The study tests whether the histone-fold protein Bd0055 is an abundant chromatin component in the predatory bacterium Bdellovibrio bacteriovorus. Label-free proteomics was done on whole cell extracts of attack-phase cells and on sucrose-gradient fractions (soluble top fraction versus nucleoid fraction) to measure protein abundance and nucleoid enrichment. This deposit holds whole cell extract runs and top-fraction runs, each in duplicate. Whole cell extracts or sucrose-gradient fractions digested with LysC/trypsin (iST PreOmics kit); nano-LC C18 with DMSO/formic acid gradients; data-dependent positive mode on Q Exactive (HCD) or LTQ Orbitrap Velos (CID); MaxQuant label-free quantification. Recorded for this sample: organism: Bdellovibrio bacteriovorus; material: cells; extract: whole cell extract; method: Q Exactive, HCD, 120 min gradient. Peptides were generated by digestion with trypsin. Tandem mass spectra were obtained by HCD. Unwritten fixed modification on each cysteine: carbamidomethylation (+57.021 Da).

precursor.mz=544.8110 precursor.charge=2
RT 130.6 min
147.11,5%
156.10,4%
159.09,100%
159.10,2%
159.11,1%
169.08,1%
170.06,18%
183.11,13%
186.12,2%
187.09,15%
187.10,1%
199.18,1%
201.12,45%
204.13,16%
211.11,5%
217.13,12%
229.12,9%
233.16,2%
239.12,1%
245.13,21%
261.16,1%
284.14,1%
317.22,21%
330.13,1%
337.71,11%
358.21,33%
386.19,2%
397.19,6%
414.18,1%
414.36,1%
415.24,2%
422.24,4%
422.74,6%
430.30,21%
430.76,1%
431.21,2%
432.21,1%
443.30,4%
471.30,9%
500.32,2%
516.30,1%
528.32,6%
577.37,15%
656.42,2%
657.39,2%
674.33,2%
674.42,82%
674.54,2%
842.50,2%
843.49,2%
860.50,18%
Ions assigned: y1 (147.11), y2 (204.13), y3 (317.22), y4 (430.30), y5 (577.37), y6 (674.42), y6++ (337.71), y7 (860.50), b2 (229.12), y2-H2O (186.12), y7-NH3++ (422.24), b2-H2O (211.11), b3-H2O (397.19), a2 (201.12), int PF-CO (217.13), int FL-CO (233.16), int PF (245.13), int FL (261.16), int WP (284.14), int PFL (358.21), int WPF (431.21), int PFLL (471.30), int PFLLG (528.32), Imm-W (159.09)
Top candidate: EVWPFLLGK 99%
Modified residues: none | Chemical formula: C55H81N11O12 | Monoisotopic mass: 1087.6066 Da | Bonds covered: 7 of 8 | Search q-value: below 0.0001 | From protein: RNA methyltransferase (B9G79_07405, A0A1Z3N7L8) | Residues: 22-30 | Protein's organism: Bdellovibrio bacteriovorus | Stretches of unproven order: E1-V2